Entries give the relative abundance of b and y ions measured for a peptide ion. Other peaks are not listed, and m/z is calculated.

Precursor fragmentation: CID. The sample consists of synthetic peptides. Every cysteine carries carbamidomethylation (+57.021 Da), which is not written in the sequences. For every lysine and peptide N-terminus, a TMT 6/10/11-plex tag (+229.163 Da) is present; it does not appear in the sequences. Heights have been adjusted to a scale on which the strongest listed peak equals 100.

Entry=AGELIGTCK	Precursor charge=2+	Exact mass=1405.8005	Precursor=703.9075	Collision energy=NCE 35
301.207,11[b1] 358.229,8[b2]
376.276,17[y1] 460.775,2[y6^2]
487.271,64[b3] 536.306,19[y2]
553.807,1[y8^2] 600.355,78[b4]
637.354,19[y3] 694.376,100[y4]
713.440,37[b5] 770.461,14[b6]
807.460,42[y5] 871.509,9[b7]
920.544,36[y6] 1031.539,10[b8]
1049.586,16[y7] 1106.608,26[y8]
//

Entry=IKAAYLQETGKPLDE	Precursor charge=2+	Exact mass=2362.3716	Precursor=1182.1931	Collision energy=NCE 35
473.224,2[y4] 688.421,1[b8^2]
700.512,11[b2] 771.549,8[b3]
830.482,2[y5] 832.441,1[y13^2]
842.586,11[b4] 887.504,8[y6]
946.085,100[b11^2] 988.551,9[y7]
1005.650,11[b5] 1051.153,15[b13^2]
1117.594,9[y8] 1118.734,19[b6]
1245.652,2[y9] 1246.792,8[b7]
1358.736,4[y10] 1375.835,10[b8]
1476.883,3[b9] 1521.800,3[y11]
1533.904,3[b10] 1592.837,2[y12]
1663.874,3[y13]
//

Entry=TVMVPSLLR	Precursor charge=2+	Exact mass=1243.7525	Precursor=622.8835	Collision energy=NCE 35
175.119,5[y1] 288.203,47[y2]
293.190,1[y5^2] 331.218,33[b1]
342.724,1[y6^2] 401.287,15[y3]
430.286,29[b2] 488.319,39[y4]
561.327,53[b3] 585.372,58[y5]
660.395,100[b4] 684.440,22[y6]
757.448,2[b5] 815.481,49[y7]
844.480,27[b6] 914.549,51[y8]
957.564,86[b7] 1070.648,46[b8]
//

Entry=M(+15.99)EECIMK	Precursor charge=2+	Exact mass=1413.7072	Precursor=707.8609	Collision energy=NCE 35
376.276,91[y1] 377.206,47[b1]
390.719,3[y4^2] 506.248,46[b2]
507.316,100[y2] 519.762,1[y6^2]
620.400,31[y3] 635.291,55[b3]
780.431,91[y4] 795.321,19[b4]
908.406,30[b5] 909.474,98[y5]
1038.516,65[y6] 1039.446,67[b6]
//